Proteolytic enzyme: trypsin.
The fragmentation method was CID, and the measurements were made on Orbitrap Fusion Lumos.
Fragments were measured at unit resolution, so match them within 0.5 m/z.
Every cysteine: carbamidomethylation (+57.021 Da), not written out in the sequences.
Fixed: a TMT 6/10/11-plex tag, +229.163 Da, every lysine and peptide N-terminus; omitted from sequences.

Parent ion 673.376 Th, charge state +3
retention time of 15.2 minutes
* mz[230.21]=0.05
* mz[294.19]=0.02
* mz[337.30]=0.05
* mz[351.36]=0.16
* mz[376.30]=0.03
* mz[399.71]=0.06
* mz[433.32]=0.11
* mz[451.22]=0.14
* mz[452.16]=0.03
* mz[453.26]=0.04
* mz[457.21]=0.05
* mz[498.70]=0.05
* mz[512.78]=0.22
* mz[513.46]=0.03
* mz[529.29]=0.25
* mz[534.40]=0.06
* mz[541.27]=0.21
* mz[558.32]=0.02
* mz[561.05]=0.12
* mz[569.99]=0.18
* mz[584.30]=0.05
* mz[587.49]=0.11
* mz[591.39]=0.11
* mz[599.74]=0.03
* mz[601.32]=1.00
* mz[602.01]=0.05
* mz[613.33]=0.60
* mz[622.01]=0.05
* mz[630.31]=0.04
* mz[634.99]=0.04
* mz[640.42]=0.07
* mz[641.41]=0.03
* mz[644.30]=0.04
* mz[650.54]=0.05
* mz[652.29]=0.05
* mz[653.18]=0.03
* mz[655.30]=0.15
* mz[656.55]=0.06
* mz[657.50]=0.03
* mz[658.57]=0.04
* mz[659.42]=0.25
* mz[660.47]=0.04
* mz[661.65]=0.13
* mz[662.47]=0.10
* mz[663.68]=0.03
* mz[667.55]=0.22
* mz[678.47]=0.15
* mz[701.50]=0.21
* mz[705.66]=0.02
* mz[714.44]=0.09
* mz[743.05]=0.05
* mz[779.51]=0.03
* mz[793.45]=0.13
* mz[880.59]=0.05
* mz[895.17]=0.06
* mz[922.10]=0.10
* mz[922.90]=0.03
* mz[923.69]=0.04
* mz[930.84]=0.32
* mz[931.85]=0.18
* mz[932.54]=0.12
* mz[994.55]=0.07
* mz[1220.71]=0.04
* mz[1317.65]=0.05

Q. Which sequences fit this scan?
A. KNPPENSDSGTGK (very high)

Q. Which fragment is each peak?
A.
294.19  b1++
351.36  b2++
376.30  y1
433.32  y2
512.78  b5++
534.40  y3
561.05  b6-H2O++
569.99  b6++
587.49  b1
591.39  y4
613.33  b7++
659.42  y11++
667.55  parent-H2O+++
678.47  y5
701.50  b2
714.44  b9++
743.05  b10++
793.45  y6 or b11++
880.59  y7
994.55  y8
1220.71  y10
1317.65  y11

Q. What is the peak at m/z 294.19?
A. m/z 294.19 is b1++: the first residue (K), charge 2+.

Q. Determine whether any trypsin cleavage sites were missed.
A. The enzyme failed to cut after K1, giving a count of 1.

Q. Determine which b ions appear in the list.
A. b1, b2, b5, b6, b7, b9 and b10.